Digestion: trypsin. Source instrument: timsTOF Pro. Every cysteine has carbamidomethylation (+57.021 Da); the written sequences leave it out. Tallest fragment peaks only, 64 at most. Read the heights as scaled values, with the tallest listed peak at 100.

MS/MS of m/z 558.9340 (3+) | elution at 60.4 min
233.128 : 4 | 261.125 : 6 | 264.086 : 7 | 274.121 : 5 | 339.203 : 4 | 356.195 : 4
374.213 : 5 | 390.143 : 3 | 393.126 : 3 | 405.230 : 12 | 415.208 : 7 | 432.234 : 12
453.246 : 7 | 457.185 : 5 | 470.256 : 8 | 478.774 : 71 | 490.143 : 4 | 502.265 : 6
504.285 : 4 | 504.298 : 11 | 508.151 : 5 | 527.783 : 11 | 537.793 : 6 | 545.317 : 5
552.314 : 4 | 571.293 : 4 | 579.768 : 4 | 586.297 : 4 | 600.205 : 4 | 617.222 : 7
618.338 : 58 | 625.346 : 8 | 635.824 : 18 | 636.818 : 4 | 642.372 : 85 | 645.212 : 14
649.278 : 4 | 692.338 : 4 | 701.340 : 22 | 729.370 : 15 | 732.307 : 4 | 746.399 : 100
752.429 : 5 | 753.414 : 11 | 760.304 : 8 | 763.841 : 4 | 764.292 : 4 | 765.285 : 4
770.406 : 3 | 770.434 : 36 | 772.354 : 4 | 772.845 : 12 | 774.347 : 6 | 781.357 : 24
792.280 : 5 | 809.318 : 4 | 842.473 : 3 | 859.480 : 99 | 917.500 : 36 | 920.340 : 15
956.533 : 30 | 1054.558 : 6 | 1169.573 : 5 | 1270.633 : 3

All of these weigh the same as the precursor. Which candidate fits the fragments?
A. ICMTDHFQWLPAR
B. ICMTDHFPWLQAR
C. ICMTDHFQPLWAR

Option C, ICMTDHFQPLWAR. Number of matched b and y ions: 11 for A, 11 for B and 13 for C.

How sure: 99%
Peaks accounted for: 274.121 -> b2, 339.203 -> QPL internal, 393.126 -> CMT internal, 415.208 -> y3-NH3, 432.234 -> y3, 508.151 -> CMTD internal, 527.783 -> y8²⁺, 545.317 -> y4, 625.346 -> y5-NH3, 635.824 -> y10²⁺, 642.372 -> y5, 692.338 -> y11-H2O²⁺, 701.340 -> y11²⁺, 770.434 -> y6, 772.354 -> y12-H2O²⁺, 772.845 -> y12-NH3²⁺, 781.357 -> y12²⁺, 917.500 -> y7, 1054.558 -> y8, 1169.573 -> y9, 1270.633 -> y10